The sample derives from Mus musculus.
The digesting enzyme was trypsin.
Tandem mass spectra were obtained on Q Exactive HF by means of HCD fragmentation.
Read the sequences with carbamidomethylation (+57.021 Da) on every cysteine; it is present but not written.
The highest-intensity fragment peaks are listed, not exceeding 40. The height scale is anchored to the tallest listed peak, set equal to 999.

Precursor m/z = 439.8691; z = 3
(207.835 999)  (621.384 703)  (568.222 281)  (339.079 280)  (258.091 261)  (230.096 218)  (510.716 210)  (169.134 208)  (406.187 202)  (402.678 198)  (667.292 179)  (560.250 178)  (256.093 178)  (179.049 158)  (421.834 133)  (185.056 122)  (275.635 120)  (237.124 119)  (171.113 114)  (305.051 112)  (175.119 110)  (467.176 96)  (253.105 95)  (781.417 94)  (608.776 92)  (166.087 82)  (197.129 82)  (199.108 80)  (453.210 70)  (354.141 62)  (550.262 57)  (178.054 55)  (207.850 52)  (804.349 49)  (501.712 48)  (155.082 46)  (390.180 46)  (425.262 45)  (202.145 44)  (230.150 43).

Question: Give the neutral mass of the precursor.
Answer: M = (m/z − 1.00728) × 3 = 1316.585 Da.

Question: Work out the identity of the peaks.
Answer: 179.049 [y1]; 339.079 [y2]; 467.176 [y3]; 568.222 [y4]; 667.292 [y5]; 804.349 [y6]; 402.678 [y6^2]; 510.716 [y8^2]; 560.250 [y9^2]; 608.776 [y10^2]; 406.187 [y10^3]; 199.108 [b2]; 501.712 [y8-H2O^2]; 171.113 [a2]; 354.141 [int SEH]; 390.180 [int TKC]; 453.210 [int VSEH]; 550.262 [int PVSEH]

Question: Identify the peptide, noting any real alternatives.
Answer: TPVSEHVTKCC
Conf.: 99%